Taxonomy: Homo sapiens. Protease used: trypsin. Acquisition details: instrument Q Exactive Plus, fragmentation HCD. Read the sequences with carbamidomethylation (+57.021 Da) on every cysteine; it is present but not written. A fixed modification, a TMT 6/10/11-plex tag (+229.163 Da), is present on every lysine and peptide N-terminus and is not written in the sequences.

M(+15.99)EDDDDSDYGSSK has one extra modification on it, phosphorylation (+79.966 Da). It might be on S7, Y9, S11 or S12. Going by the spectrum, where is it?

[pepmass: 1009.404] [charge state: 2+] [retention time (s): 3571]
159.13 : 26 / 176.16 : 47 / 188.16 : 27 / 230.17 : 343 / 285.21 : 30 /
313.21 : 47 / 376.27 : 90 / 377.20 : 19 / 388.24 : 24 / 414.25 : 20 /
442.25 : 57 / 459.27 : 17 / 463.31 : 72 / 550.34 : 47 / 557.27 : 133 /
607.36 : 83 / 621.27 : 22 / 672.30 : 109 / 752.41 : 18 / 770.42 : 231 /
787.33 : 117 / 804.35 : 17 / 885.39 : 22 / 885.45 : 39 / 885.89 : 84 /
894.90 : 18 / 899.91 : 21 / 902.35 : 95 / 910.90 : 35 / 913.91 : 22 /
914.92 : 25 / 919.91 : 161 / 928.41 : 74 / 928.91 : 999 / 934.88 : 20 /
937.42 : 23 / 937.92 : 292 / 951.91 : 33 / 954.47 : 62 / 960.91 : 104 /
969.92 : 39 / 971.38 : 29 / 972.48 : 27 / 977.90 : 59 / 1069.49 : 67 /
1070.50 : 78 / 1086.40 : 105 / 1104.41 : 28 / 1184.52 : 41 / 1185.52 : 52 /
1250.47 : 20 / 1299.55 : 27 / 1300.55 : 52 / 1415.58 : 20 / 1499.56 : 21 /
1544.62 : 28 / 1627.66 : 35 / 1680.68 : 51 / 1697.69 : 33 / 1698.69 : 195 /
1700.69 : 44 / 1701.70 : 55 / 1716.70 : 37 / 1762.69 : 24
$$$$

site: S7 | peptide: M(+15.99)EDDDDS(+79.97)DYGSSK. Ion(s) y5 at 770.42 and y6 at 885.45: match for S7, no match for Y9. Modification at S7 explains y3 at 550.34, y4 at 607.36 and y5 at 770.42; modification at S11 does not. Localization to S7 is in line with y2 at 463.31, y4 at 607.36 and y5 at 770.42; localization to S12 is not.

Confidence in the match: 0.99
Assignments: 230.17 intact tag; 376.27 y1; 377.20 b1; 442.25 b2-CH4SO; 463.31 y2; 550.34 y3; 557.27 b3-CH4SO; 607.36 y4; 621.27 b3; 672.30 b4-CH4SO; 752.41 y5-H2O; 770.42 y5; 787.33 b5-CH4SO; 885.45 y6; 902.35 b6-CH4SO; 954.47 y7-H3PO4; 1069.49 y8-H3PO4; 1070.50 y8-H3PO4 isotope; 1184.52 y9-H3PO4; 1185.52 y9-H3PO4 isotope; 1299.55 y10-H3PO4